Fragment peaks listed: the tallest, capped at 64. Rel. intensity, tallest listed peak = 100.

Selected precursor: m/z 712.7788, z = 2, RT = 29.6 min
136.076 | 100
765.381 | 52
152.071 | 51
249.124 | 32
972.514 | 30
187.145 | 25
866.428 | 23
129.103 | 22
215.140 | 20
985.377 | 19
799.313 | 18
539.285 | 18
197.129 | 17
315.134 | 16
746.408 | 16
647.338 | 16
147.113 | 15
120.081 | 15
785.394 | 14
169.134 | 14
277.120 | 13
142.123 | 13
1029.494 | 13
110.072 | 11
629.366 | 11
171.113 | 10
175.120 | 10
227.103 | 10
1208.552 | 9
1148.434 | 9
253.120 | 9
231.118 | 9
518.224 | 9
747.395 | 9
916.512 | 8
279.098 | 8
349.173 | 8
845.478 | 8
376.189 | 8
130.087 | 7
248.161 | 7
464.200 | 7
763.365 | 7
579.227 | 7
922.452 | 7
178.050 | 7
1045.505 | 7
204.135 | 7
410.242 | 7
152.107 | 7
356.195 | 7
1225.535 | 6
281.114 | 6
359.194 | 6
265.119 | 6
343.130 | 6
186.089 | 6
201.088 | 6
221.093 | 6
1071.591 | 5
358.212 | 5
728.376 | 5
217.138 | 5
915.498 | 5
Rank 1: EFYGEGYDDSDK [confident]
PTMs: none; Chemical formula: C62H81N13O26; Order taken from the database: E1-F2, G4-E5, G6-Y7, S10-D11
Explained peaks: 136.076: Imm-Y; 249.124: a2; 129.103: y1-H2O; 985.377: y9; 799.313: y7; 147.113: y1; 120.081: Imm-F; 277.120: b2; 1148.434: y10; 349.173: y3; 130.087: y1-NH3; 464.200: y4; 579.227: y5

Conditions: Digested with trypsin. The technique used to fragment the peptides was HCD.